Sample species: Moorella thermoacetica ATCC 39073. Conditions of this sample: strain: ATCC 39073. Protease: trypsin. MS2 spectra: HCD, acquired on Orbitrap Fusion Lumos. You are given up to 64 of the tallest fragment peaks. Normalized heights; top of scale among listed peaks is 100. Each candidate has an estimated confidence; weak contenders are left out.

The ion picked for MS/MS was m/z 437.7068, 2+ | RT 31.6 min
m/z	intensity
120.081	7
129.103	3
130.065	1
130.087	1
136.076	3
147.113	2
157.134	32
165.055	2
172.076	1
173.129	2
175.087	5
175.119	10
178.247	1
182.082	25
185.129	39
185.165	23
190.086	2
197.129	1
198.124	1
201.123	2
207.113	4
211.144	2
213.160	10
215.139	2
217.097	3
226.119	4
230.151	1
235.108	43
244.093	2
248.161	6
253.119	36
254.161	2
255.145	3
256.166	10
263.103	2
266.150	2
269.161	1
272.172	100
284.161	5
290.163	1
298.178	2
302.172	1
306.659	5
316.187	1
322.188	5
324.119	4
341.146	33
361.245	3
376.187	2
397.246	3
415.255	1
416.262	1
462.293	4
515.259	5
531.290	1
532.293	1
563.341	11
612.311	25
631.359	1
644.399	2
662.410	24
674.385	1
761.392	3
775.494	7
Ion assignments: {"y_1+ +R": 175.119, "y_2+ +P": 272.172, "y_4+ +QD": 515.259, "y_5+ +P": 612.311, "y_5++": 306.659, "b_2+ +DF": 263.103, "y_2-H2O+": 254.161, "y_2-NH3+": 255.145, "a_2+": 235.108, "internal PQD": 341.146, "imm(F)": 120.081}
Proposed sequence: DFPQDPR
Match confidence: 90%
Other candidates: none close
Molecular formula: C38H55N11O13; Theoretical neutral mass: 873.3981 Da; Matched intensity: 43%; Cleavages seen: 4 of 6; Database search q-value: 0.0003; Observed mass: 873.399 Da; Order not fixed by the main ion series: D1-F2, Q4-D5
Probably mixed in: VLVTTLTK (2+, m/z 437.78): y_1+ 147.113, b_2+ 213.160, y_2+ 248.161, y_3+ 361.245, y_4+ 462.293, y_5+ 563.341, y_6+ 662.410, y_7+ 775.494